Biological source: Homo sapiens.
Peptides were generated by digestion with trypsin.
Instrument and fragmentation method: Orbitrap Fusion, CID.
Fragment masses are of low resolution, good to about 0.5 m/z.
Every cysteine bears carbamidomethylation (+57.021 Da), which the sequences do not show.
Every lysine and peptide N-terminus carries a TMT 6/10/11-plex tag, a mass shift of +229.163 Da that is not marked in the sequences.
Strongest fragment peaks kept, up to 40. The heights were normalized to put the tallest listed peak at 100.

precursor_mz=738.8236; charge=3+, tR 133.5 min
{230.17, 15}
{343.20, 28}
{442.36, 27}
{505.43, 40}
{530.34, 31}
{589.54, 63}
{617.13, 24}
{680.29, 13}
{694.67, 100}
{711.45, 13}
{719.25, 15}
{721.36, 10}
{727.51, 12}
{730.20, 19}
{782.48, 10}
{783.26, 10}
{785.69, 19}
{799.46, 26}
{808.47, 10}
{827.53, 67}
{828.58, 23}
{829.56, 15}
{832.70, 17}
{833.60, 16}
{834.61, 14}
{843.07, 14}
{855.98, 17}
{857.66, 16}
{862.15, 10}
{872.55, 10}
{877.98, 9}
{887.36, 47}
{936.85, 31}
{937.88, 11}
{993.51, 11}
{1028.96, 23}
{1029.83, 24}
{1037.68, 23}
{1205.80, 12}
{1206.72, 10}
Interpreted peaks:
mz,ion
343.20,b1
442.36,b2
505.43,b5²⁺
530.34,y3
589.54,b7²⁺
694.67,b9²⁺
782.48,y11²⁺
799.46,b11²⁺
827.53,y6
828.58,y6+i
843.07,b12²⁺
887.36,y13²⁺
936.85,y14²⁺
1037.68,y8
1205.80,y10
1206.72,y10+i
Putative peptide: LVPIKPAPLPLSPGK
Conf.: 0.99
Monoisotopic mass: 2213.4484 Da
Precursor mass error: +0.3 ppm
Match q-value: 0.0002
Source protein: Transcription factor Sp2 (SP2, Q02086)
Precursor neutral mass: 2213.449 Da
Residues the ladder does not order: P3-I4, P6-A7, P8-L9, P10-L11, P13-K15